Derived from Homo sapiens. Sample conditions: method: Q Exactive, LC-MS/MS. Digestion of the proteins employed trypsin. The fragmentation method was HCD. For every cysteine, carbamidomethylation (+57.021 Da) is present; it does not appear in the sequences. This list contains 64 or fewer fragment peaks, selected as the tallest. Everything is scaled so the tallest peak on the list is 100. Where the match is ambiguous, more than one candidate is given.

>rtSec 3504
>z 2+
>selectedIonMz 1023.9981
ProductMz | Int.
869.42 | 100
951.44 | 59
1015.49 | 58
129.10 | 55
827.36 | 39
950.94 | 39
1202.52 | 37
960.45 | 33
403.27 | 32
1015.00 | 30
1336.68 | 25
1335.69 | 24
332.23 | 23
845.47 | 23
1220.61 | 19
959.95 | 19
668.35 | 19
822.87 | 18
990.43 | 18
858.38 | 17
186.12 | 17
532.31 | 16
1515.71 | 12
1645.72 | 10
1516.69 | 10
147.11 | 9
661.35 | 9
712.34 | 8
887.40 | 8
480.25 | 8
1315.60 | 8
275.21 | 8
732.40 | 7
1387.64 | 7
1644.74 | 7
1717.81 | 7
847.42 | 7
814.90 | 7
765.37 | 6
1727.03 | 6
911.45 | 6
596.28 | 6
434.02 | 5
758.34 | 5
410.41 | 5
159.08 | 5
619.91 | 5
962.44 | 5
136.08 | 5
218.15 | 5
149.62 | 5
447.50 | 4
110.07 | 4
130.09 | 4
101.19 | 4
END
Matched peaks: 951.44: b18++ iso1 | 1015.49: prec-NH3++ | 129.10: y1-H2O | 827.36: b8 | 950.94: b18++ | 1202.52: b11 | 403.27: y4 | 1015.00: prec-H2O++ | 332.23: y3 | 845.47: y8 | 1220.61: y11 | 822.87: b15++ | 990.43: b9 | 858.38: b16++ | 186.12: internal GK | 532.31: y5 | 1515.71: b14 | 147.11: y1 | 661.35: y6 | 712.34: b7 | 1315.60: b12 | 275.21: y2 | 732.40: y7 | 1644.74: b15 | 911.45: y16++ | 758.34: b14++ | 962.44: a9 | 136.08: immonium Y | 130.09: y1-NH3
Best candidate: PGAENSRDYPDLAEEAGKK
Match confidence: very high
Competing matches: none in contention
Calculated monoisotopic mass: 2045.9654 Da | Share of listed intensity explained: 63% | Species: Homo sapiens | Observed mass: 2045.982 Da | Stretches of unproven order: P1-A3, E4-R7, P10-D11